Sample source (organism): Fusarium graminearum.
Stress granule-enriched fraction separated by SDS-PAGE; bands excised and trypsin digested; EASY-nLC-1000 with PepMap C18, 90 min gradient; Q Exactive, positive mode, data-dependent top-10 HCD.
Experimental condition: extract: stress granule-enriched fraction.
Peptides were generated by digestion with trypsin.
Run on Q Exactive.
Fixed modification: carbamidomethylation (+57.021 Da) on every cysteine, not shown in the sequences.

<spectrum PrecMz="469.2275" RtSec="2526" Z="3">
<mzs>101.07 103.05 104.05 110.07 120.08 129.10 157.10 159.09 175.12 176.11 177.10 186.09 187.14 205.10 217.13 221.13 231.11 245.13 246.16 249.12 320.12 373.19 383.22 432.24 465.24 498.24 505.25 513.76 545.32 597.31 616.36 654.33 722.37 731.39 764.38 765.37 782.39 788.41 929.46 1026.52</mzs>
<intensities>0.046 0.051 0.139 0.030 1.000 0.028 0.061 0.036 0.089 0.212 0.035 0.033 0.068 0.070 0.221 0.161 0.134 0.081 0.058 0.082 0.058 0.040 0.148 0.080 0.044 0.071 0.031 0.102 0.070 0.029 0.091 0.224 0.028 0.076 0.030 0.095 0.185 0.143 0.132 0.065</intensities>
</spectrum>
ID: FTMPFQGVDHAR (firm)
Molecular formula: C63H92N18O17S
Theoretical neutral mass: 1404.6609 Da
Mass error: -0.1 ppm
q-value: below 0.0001
Protein: Small ribosomal subunit protein uS9m (FUG_LOCUS421354, A0A4E9EDW8)
Protein's organism: Gibberella zeae
Neutral mass: 1404.661 Da
Assignments: {"120.08": "imm. F", "654.33": "y6", "217.13": "int(PF-CO)", "782.39": "y7", "221.13": "a2", "383.22": "y3", "104.05": "imm. M", "231.11": "b2-H2O", "929.46": "y8", "513.76": "y9^2", "765.37": "y7-NH3", "175.12": "y1", "249.12": "b2", "245.13": "int(PF)", "498.24": "y4", "1026.52": "y9", "157.10": "int(GV)", "246.16": "y2", "101.07": "imm. Q", "465.24": "y8^2", "373.19": "int(PFQ)", "505.25": "y9-NH3^2", "110.07": "imm. H", "764.38": "y7-H2O", "597.31": "y5", "129.10": "int(GV-CO)"}